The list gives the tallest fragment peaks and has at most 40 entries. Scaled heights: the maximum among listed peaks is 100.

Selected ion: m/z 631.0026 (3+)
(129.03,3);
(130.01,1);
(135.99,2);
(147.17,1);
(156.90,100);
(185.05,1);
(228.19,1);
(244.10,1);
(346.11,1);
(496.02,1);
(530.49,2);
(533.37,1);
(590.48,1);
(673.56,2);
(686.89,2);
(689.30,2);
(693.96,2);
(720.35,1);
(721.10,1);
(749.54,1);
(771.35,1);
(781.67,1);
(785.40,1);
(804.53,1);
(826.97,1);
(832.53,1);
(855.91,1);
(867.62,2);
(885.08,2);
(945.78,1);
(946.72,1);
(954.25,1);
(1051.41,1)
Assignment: RARPM[Oxidation]MKHPEHIFPK
Probability correct: 0.80
Competing matches: RIVMPDLEPSRSPTHR (prob. 0.15)
Neutral mass: 1889.986 Da
Explained peaks (first sequence): no assignments

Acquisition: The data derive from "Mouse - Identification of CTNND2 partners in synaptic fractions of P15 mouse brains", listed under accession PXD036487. Sample species: Mus musculus. Experimental condition: strain: Swiss; material: brain synaptic membrane fraction; time: postnatal day 15. The protease used was trypsin. Fragmentation: HCD; instrument: Orbitrap Fusion. Fragment tolerance: 0.5 m/z.